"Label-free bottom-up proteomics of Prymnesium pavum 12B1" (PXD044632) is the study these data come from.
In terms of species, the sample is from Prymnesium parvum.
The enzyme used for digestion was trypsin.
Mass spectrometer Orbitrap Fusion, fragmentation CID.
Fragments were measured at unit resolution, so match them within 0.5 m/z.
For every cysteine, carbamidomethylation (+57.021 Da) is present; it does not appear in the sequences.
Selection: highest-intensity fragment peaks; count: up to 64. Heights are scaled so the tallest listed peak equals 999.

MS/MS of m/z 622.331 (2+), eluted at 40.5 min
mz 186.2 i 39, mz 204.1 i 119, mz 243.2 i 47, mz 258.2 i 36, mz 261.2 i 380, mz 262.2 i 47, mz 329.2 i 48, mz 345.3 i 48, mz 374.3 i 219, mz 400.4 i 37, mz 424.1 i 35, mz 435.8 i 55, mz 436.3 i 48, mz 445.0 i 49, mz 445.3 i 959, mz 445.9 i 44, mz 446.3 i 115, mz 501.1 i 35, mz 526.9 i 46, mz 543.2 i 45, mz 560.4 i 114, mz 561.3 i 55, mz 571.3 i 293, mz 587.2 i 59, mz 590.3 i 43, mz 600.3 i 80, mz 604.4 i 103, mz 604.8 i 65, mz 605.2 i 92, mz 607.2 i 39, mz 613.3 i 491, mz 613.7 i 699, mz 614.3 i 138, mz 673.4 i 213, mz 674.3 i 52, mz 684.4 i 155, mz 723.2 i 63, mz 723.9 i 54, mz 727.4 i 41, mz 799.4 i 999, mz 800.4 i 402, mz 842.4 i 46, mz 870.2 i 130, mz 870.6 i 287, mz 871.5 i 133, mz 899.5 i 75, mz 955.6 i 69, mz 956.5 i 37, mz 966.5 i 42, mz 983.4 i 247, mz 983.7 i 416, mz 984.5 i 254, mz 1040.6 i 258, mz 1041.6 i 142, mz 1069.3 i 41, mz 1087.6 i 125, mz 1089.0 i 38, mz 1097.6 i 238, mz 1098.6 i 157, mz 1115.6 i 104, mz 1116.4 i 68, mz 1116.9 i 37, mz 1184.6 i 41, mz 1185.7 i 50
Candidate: RTSPELDALGGK, probability 0.99
Modified residues: none
Formula: C52H90N16O19
Monoisotopic mass: 1242.6568 Da
Explained intensity: 68%
Taxon: Prymnesium parvum
Observed mass: 1242.647 Da
Residues whose order the peaks leave open: P4-E5
Explained peaks:
186.2	y2-H2O
204.1	y2
243.2	y3-H2O
258.2	b2
261.2	y3
345.3	b3
374.3	y4
445.3	y5
560.4	y6
561.3	y6 M+1
571.3	b5
613.7	precursor-H2O^2
673.4	y7
674.3	y7 M+1
684.4	b6
799.4	b7
800.4	b7 M+1
899.5	y9
955.6	a9
966.5	b9-NH3
983.7	b9
984.5	b9 M+1
1040.6	b10
1041.6	b10 M+1
1087.6	y11
1097.6	b11
1098.6	b11 M+1